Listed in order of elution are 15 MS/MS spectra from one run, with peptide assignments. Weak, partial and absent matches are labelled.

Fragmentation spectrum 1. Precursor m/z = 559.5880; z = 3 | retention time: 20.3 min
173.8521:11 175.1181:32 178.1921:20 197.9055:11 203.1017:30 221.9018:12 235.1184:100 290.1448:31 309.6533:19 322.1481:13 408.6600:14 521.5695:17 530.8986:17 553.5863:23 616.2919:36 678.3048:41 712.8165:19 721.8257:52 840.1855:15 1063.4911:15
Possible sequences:
* PHSPQYPHDGRDDR	strong, 90%
Error: -1.8 ppm; Matched intensity: 63%
Ion assignments:
173.8521 11 ?
175.1181 32 y(1)
178.1921 20 ?
197.9055 11 ?
203.1017 30 ?
221.9018 12 ?
235.1184 100 b(2)
290.1448 31 y(2)
309.6533 19 y(5) 2+
322.1481 13 b(3)
408.6600 14 ?
521.5695 17 ?
530.8986 17 ?
553.5863 23 precursor-H2O 3+
616.2919 36 ?
678.3048 41 y(11) 2+
712.8165 19 y(12)-H2O 2+
721.8257 52 y(12) 2+
840.1855 15 ?
1063.4911 15 ?

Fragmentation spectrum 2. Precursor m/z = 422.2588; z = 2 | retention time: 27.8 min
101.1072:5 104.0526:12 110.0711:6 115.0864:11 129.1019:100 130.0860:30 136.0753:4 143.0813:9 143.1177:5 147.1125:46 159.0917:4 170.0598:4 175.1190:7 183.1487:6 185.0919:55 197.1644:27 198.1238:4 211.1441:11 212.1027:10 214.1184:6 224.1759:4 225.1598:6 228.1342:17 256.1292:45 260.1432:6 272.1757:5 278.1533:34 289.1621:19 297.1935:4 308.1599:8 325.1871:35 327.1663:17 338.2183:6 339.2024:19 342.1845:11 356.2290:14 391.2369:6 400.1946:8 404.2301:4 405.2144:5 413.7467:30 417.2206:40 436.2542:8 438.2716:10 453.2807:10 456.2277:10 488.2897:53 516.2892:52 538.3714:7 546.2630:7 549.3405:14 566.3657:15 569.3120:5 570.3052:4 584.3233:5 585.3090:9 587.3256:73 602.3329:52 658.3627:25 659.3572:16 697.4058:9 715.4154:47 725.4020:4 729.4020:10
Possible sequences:
* LKGGPLMK	strong, 85%
* KLGGPLMK	very weak, 10%
Error: -2.1 ppm; Matched intensity: 48%
Ion assignments under the best match:
101.1072 5 imm. K
104.0526 12 imm. M
110.0711 6 ?
115.0864 11 ?
129.1019 100 y(1)-H2O
130.0860 30 y(1)-NH3
136.0753 4 ?
143.0813 9 ?
143.1177 5 ?
147.1125 46 y(1)
159.0917 4 ?
170.0598 4 ?
175.1190 7 ?
183.1487 6 ?
185.0919 55 ?
197.1644 27 ?
198.1238 4 ?
211.1441 11 ?
212.1027 10 GGP internal
214.1184 6 ?
224.1759 4 b(2)-H2O
225.1598 6 b(2)-NH3
228.1342 17 ?
256.1292 45 ?
260.1432 6 y(2)-H2O
272.1757 5 ?
278.1533 34 y(2)
289.1621 19 ?
297.1935 4 ?
308.1599 8 ?
325.1871 35 GGPL internal
327.1663 17 ?
338.2183 6 b(4)-H2O
339.2024 19 b(4)-NH3
342.1845 11 PLM internal
356.2290 14 b(4)
391.2369 6 y(3)
400.1946 8 ?
404.2301 4 ?
405.2144 5 ?
413.7467 30 precursor-NH3 2+
417.2206 40 ?
436.2542 8 b(5)-NH3
438.2716 10 ?
453.2807 10 b(5)
456.2277 10 ?
488.2897 53 y(4)
516.2892 52 ?
538.3714 7 a(6)
546.2630 7 ?
549.3405 14 b(6)-NH3
566.3657 15 b(6)
569.3120 5 ?
570.3052 4 ?
584.3233 5 ?
585.3090 9 y(6)-NH3
587.3256 73 ?
602.3329 52 y(6)
658.3627 25 ?
659.3572 16 ?
697.4058 9 b(7)
715.4154 47 ?
725.4020 4 ?
729.4020 10 ?

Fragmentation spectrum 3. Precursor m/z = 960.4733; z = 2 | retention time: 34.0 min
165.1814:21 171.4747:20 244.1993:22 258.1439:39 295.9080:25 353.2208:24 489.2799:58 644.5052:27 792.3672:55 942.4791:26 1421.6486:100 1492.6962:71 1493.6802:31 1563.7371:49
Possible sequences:
* SAVVAAGGGSSGQVTSN(deam)GSIGR	weak, 60%
Ion assignments:
165.1814 21 ?
171.4747 20 ?
244.1993 22 ?
258.1439 39 b(3)
295.9080 25 ?
353.2208 24 ?
489.2799 58 y(5)
644.5052 27 ?
792.3672 55 ?
942.4791 26 ?
1421.6486 100 y(16)
1492.6962 71 y(17)
1493.6802 31 ?
1563.7371 49 y(18)

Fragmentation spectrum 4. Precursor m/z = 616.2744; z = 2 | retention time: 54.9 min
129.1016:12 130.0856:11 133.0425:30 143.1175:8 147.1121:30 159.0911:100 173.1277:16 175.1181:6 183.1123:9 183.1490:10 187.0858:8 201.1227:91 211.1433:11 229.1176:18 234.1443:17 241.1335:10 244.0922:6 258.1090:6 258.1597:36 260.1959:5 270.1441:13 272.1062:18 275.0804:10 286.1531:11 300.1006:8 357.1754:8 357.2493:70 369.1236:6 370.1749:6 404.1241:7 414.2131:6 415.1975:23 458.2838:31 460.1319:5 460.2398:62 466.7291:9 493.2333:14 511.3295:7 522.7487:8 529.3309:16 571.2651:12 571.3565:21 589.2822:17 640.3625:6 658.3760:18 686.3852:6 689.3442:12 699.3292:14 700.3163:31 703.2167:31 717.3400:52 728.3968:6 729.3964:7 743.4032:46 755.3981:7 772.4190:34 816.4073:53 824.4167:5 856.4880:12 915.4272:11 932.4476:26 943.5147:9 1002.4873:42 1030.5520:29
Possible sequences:
* C(pyrocam)GVC(cam)NEATPIK	moderate, 70%
Ion assignments:
129.1016 12 y(1)-H2O
130.0856 11 y(1)-NH3
133.0425 30 imm. C(cam)
143.1175 8 ?
147.1121 30 y(1)
159.0911 100 ?
173.1277 16 ?
175.1181 6 ?
183.1123 9 ?
183.1490 10 ?
187.0858 8 ?
201.1227 91 ?
211.1433 11 ?
229.1176 18 ?
234.1443 17 ?
241.1335 10 ?
244.0922 6 ?
258.1090 6 ?
258.1597 36 ?
260.1959 5 y(2)
270.1441 13 ATP internal
272.1062 18 a(3)
275.0804 10 ?
286.1531 11 ?
300.1006 8 b(3)
357.1754 8 ?
357.2493 70 y(3)
369.1236 6 ?
370.1749 6 ?
404.1241 7 C(cam)NE internal
414.2131 6 ?
415.1975 23 ?
458.2838 31 ?
460.1319 5 b(4)
460.2398 62 ?
466.7291 9 y(8) 2+
493.2333 14 ?
511.3295 7 ?
522.7487 8 ?
529.3309 16 y(5)
571.2651 12 ?
571.3565 21 ?
589.2822 17 ?
640.3625 6 y(6)-H2O
658.3760 18 y(6)
686.3852 6 ?
689.3442 12 ?
699.3292 14 ?
700.3163 31 ?
703.2167 31 b(6)
717.3400 52 ?
728.3968 6 ?
729.3964 7 ?
743.4032 46 ?
755.3981 7 y(7)-NH3
772.4190 34 y(7)
816.4073 53 ?
824.4167 5 ?
856.4880 12 ?
915.4272 11 y(8)-NH3
932.4476 26 y(8)
943.5147 9 ?
1002.4873 42 ?
1030.5520 29 ?

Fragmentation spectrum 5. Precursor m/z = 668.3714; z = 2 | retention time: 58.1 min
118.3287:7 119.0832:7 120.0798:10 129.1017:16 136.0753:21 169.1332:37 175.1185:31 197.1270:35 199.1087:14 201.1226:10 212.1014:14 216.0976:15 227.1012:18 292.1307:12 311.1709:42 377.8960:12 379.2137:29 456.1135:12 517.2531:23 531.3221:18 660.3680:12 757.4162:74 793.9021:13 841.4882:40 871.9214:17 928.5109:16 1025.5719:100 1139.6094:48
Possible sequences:
* PVNPSPLSQLQR	strong, 90%
Error: -1.8 ppm; Matched intensity: 55%
Ion assignments:
118.3287 7 ?
119.0832 7 ?
120.0798 10 ?
129.1017 16 ?
136.0753 21 ?
169.1332 37 a(2)
175.1185 31 y(1)
197.1270 35 b(2)
199.1087 14 ?
201.1226 10 LS internal
212.1014 14 NP internal
216.0976 15 SQ internal
227.1012 18 ?
292.1307 12 ?
311.1709 42 b(3)
377.8960 12 ?
379.2137 29 ?
456.1135 12 ?
517.2531 23 ?
531.3221 18 ?
660.3680 12 ?
757.4162 74 ?
793.9021 13 ?
841.4882 40 y(7)
871.9214 17 ?
928.5109 16 y(8)
1025.5719 100 y(9)
1139.6094 48 y(10)

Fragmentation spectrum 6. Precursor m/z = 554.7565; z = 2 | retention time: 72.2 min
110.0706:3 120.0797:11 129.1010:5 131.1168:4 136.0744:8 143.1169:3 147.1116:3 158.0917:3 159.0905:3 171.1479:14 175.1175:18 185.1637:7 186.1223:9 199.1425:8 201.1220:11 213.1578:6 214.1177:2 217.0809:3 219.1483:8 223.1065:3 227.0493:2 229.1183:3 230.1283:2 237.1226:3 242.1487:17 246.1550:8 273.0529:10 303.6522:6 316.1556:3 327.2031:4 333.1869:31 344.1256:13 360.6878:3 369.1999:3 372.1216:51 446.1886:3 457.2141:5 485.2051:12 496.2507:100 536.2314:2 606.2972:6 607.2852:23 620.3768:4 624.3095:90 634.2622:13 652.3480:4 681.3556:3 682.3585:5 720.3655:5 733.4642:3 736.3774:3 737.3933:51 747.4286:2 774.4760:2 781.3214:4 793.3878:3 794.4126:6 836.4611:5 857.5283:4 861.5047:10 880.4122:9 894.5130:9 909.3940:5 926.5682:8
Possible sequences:
* C(pyrocam)EVLQYSAR	moderate, 75%
Ion assignments:
110.0706 3 ?
120.0797 11 ?
129.1010 5 ?
131.1168 4 ?
136.0744 8 imm. Y
143.1169 3 ?
147.1116 3 ?
158.0917 3 y(1)-NH3
159.0905 3 ?
171.1479 14 ?
175.1175 18 y(1)
185.1637 7 VL-CO internal
186.1223 9 ?
199.1425 8 ?
201.1220 11 EV-CO internal
213.1578 6 VL internal
214.1177 2 ?
217.0809 3 ?
219.1483 8 ?
223.1065 3 ?
227.0493 2 ?
229.1183 3 EV internal
230.1283 2 ?
237.1226 3 ?
242.1487 17 LQ internal
246.1550 8 y(2)
273.0529 10 b(2)
303.6522 6 y(5)-H2O 2+
316.1556 3 ?
327.2031 4 ?
333.1869 31 y(3)
344.1256 13 a(3)
360.6878 3 y(6)-NH3 2+
369.1999 3 y(6) 2+
372.1216 51 b(3)
446.1886 3 ?
457.2141 5 a(4)
485.2051 12 b(4)
496.2507 100 y(4)
536.2314 2 ?
606.2972 6 y(5)-H2O
607.2852 23 y(5)-NH3
620.3768 4 ?
624.3095 90 y(5)
634.2622 13 ?
652.3480 4 ?
681.3556 3 ?
682.3585 5 ?
720.3655 5 y(6)-NH3
733.4642 3 ?
736.3774 3 ?
737.3933 51 y(6)
747.4286 2 ?
774.4760 2 ?
781.3214 4 ?
793.3878 3 ?
794.4126 6 ?
836.4611 5 y(7)
857.5283 4 ?
861.5047 10 ?
880.4122 9 ?
894.5130 9 ?
909.3940 5 ?
926.5682 8 ?

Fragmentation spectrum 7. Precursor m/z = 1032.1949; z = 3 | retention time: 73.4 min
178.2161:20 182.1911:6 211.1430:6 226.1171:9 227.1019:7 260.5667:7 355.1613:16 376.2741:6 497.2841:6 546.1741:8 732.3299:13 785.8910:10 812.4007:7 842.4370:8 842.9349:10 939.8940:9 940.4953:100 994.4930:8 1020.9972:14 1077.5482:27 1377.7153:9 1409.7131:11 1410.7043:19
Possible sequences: not identified

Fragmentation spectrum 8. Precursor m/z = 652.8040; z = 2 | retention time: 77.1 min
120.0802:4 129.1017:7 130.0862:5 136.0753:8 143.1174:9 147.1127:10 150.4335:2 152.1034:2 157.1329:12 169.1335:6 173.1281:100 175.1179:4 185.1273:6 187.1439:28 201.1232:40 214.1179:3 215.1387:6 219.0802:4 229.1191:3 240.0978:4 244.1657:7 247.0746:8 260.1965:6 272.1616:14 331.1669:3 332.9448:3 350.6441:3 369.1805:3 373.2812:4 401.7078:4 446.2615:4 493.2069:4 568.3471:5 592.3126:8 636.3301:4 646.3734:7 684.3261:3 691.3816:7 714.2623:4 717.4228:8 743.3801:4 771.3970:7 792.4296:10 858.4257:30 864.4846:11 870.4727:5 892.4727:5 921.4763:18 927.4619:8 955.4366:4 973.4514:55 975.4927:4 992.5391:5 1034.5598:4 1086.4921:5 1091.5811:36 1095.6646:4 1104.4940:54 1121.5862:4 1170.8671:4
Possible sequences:
* SLMDSD(-h2o)DDALLK	very weak, 30%
* SLMDSDD(-h2o)DALLK	very weak, 30%
* SLMDSDDD(-h2o)ALLK	very weak, 30%
Ion assignments under the best match:
120.0802 4 ?
129.1017 7 y(1)-H2O
130.0862 5 y(1)-NH3
136.0753 8 ?
143.1174 9 ?
147.1127 10 y(1)
150.4335 2 ?
152.1034 2 ?
157.1329 12 AL-CO internal
169.1335 6 ?
173.1281 100 a(2)
175.1179 4 ?
185.1273 6 AL internal
187.1439 28 ?
201.1232 40 b(2)
214.1179 3 ?
215.1387 6 ?
219.0802 4 MD-CO internal
229.1191 3 ?
240.0978 4 ?
244.1657 7 ?
247.0746 8 MD internal
260.1965 6 y(2)
272.1616 14 ?
331.1669 3 ?
332.9448 3 ?
350.6441 3 ?
369.1805 3 ?
373.2812 4 y(3)
401.7078 4 ?
446.2615 4 ?
493.2069 4 ?
568.3471 5 ?
592.3126 8 ?
636.3301 4 ?
646.3734 7 ?
684.3261 3 ?
691.3816 7 ?
714.2623 4 ?
717.4228 8 ?
743.3801 4 ?
771.3970 7 y(7)
792.4296 10 ?
858.4257 30 y(8)
864.4846 11 ?
870.4727 5 ?
892.4727 5 ?
921.4763 18 ?
927.4619 8 ?
955.4366 4 y(9)-H2O
973.4514 55 y(9)
975.4927 4 ?
992.5391 5 ?
1034.5598 4 ?
1086.4921 5 y(10)-H2O
1091.5811 36 ?
1095.6646 4 ?
1104.4940 54 y(10)
1121.5862 4 ?
1170.8671 4 ?

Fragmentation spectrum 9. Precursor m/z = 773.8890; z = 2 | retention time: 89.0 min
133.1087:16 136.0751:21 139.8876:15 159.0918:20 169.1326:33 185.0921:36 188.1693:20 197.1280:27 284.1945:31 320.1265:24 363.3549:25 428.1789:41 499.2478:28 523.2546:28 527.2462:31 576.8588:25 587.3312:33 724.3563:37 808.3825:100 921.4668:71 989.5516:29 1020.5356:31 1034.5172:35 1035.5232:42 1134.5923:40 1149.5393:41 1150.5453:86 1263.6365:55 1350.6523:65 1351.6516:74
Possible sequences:
* VPSENVLGEVGS(fo)GFK	strong, 85%
Error: -2.6 ppm; Matched intensity: 54%
Ion assignments:
133.1087 16 ?
136.0751 21 ?
139.8876 15 ?
159.0918 20 ?
169.1326 33 a(2)
185.0921 36 PS internal
188.1693 20 ?
197.1280 27 b(2)
284.1945 31 ?
320.1265 24 S(fo)GF internal
363.3549 25 ?
428.1789 41 PSEN internal
499.2478 28 a(5)
523.2546 28 y(5)
527.2462 31 b(5)
576.8588 25 ?
587.3312 33 ?
724.3563 37 y(14) 2+
808.3825 100 y(8)
921.4668 71 y(9)
989.5516 29 ?
1020.5356 31 y(10)
1034.5172 35 ?
1035.5232 42 ?
1134.5923 40 ?
1149.5393 41 ?
1150.5453 86 ?
1263.6365 55 ?
1350.6523 65 y(13)
1351.6516 74 y(13) isotope

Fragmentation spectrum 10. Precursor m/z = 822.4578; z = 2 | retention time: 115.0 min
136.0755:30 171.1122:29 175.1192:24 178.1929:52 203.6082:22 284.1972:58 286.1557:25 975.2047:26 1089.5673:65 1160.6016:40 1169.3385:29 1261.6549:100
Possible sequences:
* VALVTASTD(-h2o)GIGFAIAR	very weak, 20%
* VALVTAST(-h2o)DGIGFAIAR	very weak, 10%
* VALVTAS(-h2o)TDGIGFAIAR	very weak, 5%
Ion assignments under the best match:
136.0755 30 ?
171.1122 29 b(2)
175.1192 24 y(1)
178.1929 52 ?
203.6082 22 ?
284.1972 58 b(3)
286.1557 25 ?
975.2047 26 ?
1089.5673 65 y(11)
1160.6016 40 y(12)
1169.3385 29 ?
1261.6549 100 y(13)

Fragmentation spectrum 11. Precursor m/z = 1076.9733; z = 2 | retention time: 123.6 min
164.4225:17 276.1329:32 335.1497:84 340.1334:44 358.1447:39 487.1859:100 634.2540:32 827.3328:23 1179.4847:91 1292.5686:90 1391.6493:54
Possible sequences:
* C(pyrocam)TLEFQVITGGHYDVDC(cam)R	weak, 40%
Ion assignments:
164.4225 17 ?
276.1329 32 FQ internal
335.1497 84 y(2)
340.1334 44 b(3)-H2O
358.1447 39 b(3)
487.1859 100 b(4)
634.2540 32 b(5)
827.3328 23 y(6)
1179.4847 91 y(10)
1292.5686 90 y(11)
1391.6493 54 y(12)

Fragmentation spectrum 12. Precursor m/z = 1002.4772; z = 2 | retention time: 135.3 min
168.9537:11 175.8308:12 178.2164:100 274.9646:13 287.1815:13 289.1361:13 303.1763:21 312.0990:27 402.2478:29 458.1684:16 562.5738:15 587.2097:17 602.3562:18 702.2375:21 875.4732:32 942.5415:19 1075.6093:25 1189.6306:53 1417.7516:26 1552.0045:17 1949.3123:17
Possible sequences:
* EEAC(cam)PGISDTMVAQLVQR	weak, 55%
Ion assignments:
168.9537 11 ?
175.8308 12 ?
178.2164 100 ?
274.9646 13 ?
287.1815 13 ?
289.1361 13 ?
303.1763 21 y(2)
312.0990 27 ?
402.2478 29 y(3)
458.1684 16 ?
562.5738 15 ?
587.2097 17 b(5)
602.3562 18 ?
702.2375 21 ?
875.4732 32 ?
942.5415 19 ?
1075.6093 25 ?
1189.6306 53 ?
1417.7516 26 y(13)
1552.0045 17 ?
1949.3123 17 ?

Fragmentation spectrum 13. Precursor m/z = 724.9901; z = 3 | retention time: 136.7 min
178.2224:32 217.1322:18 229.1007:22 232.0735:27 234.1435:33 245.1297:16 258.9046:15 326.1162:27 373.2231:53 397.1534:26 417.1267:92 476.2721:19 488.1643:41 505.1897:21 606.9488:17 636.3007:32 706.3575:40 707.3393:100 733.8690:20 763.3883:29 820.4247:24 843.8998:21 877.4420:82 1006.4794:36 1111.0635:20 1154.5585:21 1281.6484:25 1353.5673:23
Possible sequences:
* C(pyrocam)LC(cam)AC(cam)PFKFEGIAC(cam)EISK	moderate, 75%
Ion assignments:
178.2224 32 ?
217.1322 18 PF-CO internal
229.1007 22 a(2)
232.0735 27 C(cam)A internal
234.1435 33 y(2)
245.1297 16 PF internal
258.9046 15 ?
326.1162 27 ?
373.2231 53 PFK internal
397.1534 26 ?
417.1267 92 b(3)
476.2721 19 y(4)
488.1643 41 b(4)
505.1897 21 LC(cam)AC(cam) internal
606.9488 17 ?
636.3007 32 y(5)
706.3575 40 y(12)-NH3 2+
707.3393 100 y(6)
733.8690 20 ?
763.3883 29 y(13) 2+
820.4247 24 y(7)
843.8998 21 ?
877.4420 82 y(8)
1006.4794 36 y(9)
1111.0635 20 ?
1154.5585 21 ?
1281.6484 25 y(11)
1353.5673 23 ?

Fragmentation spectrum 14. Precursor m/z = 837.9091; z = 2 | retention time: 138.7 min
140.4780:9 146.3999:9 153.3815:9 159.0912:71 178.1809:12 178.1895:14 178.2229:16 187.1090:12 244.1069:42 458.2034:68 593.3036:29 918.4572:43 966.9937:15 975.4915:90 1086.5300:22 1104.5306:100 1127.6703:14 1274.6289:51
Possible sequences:
* DVWGIEGPIDAAFT(fo)R	very weak, 35%
Ion assignments:
140.4780 9 ?
146.3999 9 ?
153.3815 9 ?
159.0912 71 imm. W
178.1809 12 ?
178.1895 14 ?
178.2229 16 ?
187.1090 12 a(2)
244.1069 42 WG internal
458.2034 68 b(4)
593.3036 29 y(5)
918.4572 43 y(8)
966.9937 15 ?
975.4915 90 y(9)
1086.5300 22 y(10)-H2O
1104.5306 100 y(10)
1127.6703 14 ?
1274.6289 51 y(12)

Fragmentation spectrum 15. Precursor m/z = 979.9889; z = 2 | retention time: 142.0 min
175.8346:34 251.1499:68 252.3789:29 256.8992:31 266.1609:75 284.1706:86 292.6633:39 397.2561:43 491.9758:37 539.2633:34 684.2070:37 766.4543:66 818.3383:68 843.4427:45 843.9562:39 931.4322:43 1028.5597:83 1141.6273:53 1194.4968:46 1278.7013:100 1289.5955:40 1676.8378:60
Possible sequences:
* GSEPFYHLFDGQALLHK	strong, 90%
Error: -2.8 ppm; Matched intensity: 63%
Ion assignments:
175.8346 34 ?
251.1499 68 HL internal
252.3789 29 ?
256.8992 31 ?
266.1609 75 y(2)-H2O
284.1706 86 y(2)
292.6633 39 ?
397.2561 43 y(3)
491.9758 37 ?
539.2633 34 ?
684.2070 37 ?
766.4543 66 y(7)
818.3383 68 b(7)
843.4427 45 y(14) 2+
843.9562 39 ?
931.4322 43 b(8)
1028.5597 83 y(9)
1141.6273 53 y(10)
1194.4968 46 ?
1278.7013 100 y(11)
1289.5955 40 ?
1676.8378 60 ?

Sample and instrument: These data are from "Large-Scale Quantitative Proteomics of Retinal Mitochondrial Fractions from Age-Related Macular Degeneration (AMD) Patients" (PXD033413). The specimen is from Homo sapiens. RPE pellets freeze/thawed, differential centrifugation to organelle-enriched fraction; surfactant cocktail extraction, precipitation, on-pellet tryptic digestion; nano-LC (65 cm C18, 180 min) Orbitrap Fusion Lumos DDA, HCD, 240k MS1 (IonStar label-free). Sample details: material: retinal pigment epithelium, organelle-enriched fraction; clinical group: early AMD (Minnesota Grading System stage 2). Enzymatic digestion was performed using trypsin. Instrument for these spectra: Orbitrap Fusion Lumos.